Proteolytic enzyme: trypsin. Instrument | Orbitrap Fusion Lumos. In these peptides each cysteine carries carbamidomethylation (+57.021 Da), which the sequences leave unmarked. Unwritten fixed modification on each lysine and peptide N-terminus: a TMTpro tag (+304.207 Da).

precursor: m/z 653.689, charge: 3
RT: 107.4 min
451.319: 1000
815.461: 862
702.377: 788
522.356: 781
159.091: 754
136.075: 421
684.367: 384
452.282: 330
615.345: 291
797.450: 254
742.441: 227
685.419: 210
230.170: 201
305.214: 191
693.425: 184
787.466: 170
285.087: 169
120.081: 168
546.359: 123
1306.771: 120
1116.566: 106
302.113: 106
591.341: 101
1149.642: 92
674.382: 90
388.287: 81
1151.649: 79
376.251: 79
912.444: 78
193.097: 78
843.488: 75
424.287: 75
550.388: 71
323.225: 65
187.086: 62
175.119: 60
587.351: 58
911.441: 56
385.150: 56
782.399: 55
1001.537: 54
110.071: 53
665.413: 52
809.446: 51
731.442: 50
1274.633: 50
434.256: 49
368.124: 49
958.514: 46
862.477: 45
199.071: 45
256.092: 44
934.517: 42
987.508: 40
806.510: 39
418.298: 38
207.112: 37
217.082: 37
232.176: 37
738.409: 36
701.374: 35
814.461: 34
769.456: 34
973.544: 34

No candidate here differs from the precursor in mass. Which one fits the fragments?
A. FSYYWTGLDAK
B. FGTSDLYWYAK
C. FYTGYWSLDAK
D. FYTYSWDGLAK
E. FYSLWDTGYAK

E: FYSLWDTGYAK. b and y ions that find a matching peak: 4 for A, 5 for B, 4 for C, 4 for D and 13 for E.

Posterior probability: 0.99
Peaks accounted for: {"451.32": "y1", "815.46": "b4", "702.38": "b3", "522.36": "y2", "159.09": "W immonium", "136.08": "Y immonium", "684.37": "b3-H2O", "452.28": "b1", "615.35": "b2", "797.45": "b4-H2O", "742.44": "y4", "685.42": "y3", "305.21": "cleaved tag", "787.47": "a4", "120.08": "F immonium", "1116.57": "b6", "302.11": "int WD", "674.38": "a3", "843.49": "y5", "424.29": "a1", "587.35": "a2", "1001.54": "b5", "1274.63": "b8", "958.51": "y6", "199.07": "int DT-H2O", "217.08": "int DT", "973.54": "a5"}